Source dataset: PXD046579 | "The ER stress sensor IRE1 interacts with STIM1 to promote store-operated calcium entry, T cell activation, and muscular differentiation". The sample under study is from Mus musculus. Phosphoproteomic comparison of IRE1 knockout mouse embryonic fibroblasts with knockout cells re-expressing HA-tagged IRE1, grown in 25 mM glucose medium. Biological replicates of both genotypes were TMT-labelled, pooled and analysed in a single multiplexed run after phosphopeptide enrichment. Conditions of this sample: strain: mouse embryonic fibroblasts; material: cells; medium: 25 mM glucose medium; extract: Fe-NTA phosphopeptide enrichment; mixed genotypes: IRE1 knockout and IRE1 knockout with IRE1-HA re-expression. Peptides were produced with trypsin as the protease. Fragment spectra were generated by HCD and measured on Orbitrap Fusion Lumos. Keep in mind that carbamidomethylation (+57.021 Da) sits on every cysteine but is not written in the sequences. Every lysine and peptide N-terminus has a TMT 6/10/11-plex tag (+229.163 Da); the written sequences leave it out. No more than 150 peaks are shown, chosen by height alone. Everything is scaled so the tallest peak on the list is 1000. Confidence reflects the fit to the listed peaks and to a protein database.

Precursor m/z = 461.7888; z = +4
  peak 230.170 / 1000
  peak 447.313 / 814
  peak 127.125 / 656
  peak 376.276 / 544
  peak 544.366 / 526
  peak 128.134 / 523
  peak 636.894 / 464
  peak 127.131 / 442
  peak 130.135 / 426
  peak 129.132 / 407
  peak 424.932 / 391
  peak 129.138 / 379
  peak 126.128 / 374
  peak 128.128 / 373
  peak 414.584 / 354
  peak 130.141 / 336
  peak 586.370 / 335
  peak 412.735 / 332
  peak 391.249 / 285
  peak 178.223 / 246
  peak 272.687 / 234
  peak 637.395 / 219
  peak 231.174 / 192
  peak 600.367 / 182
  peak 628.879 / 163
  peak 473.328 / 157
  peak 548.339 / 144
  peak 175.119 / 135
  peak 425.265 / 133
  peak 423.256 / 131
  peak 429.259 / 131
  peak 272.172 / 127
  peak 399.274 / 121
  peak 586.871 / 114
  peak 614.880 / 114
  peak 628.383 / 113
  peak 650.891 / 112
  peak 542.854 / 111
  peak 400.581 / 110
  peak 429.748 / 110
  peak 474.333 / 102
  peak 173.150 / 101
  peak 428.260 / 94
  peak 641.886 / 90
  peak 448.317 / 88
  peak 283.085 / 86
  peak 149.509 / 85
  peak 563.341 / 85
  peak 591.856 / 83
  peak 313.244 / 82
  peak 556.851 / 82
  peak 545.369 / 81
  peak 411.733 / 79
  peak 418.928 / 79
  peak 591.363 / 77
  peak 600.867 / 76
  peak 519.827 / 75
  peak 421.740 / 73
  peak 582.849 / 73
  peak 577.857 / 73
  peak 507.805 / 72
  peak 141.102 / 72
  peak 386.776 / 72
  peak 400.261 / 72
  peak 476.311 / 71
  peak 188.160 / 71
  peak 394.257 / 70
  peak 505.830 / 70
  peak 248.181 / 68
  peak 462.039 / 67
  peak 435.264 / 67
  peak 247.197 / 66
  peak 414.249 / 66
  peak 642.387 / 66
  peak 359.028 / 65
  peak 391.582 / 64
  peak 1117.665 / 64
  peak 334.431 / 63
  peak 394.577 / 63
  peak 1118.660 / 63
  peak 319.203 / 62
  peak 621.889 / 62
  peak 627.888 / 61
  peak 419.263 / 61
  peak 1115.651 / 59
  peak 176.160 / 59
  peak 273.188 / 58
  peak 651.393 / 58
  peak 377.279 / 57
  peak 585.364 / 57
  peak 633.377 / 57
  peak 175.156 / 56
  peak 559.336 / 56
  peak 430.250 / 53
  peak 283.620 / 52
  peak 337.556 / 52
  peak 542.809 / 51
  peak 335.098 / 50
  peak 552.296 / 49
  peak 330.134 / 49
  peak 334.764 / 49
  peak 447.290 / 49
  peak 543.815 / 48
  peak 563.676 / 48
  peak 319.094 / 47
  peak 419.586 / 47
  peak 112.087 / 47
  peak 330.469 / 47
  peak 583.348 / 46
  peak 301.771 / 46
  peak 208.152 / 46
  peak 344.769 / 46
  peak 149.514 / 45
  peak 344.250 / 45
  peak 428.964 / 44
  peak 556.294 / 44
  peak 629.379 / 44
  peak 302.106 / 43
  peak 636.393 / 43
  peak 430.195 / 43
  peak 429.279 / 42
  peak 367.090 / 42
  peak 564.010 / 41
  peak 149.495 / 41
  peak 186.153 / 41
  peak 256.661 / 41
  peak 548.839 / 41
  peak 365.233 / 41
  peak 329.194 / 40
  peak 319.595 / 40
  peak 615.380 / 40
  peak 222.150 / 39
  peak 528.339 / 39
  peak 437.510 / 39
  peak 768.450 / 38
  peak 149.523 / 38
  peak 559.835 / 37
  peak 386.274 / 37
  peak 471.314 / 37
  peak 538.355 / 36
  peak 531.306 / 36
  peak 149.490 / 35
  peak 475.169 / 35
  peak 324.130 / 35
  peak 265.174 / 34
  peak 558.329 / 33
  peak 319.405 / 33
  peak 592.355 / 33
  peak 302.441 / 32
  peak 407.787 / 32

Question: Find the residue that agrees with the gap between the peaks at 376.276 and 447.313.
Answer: The residue mass of alanine (A) is 71.037, which matches the gap of 71.037.

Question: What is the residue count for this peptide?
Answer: 12 residues.

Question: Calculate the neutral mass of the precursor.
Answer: 1843.126 Da, i.e. (m/z − 1.00728) × 4.

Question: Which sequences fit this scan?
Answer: KARPGSGSTPAK
Match confidence: high, 99%

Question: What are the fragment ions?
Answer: cleaved tag (230.17), y2 (447.31), reporter ion (127.13), y1 (376.28), y3 (544.37), reporter ion (128.13), reporter ion (127.13), reporter ion (130.14), reporter ion (129.13), reporter ion (129.14), reporter ion (126.13), reporter ion (128.13), reporter ion (130.14), y3 2+ (272.69), cleaved tag 13C (231.17), b8 2+ (600.37), b7-NH3 2+ (548.34), b3-NH3 2+ (399.27), y4-NH3 (628.38), b9 2+ (650.89), b8 3+ (400.58), y7-H2O 2+ (429.75), b9-H2O 2+ (641.89), y2 13C (448.32), b8-NH3 2+ (591.86), b7 2+ (556.85), y3 13C (545.37), b8-H2O 2+ (591.36), b8 2+ 13C (600.87), b6-NH3 2+ (519.83), b5-NH3 2+ (476.31), b9-H2O 2+ 13C (642.39), y3 2+ 13C (273.19), b9 2+ 13C (651.39), y1 13C (377.28), y7-H2O 2+ 13C (430.25), imm. R-NH3 (112.09), b7-NH3 2+ 13C (548.84), parent 3+ (615.38), b6 2+ (528.34), b8-NH3 2+ 13C (592.36), b3 2+ (407.79)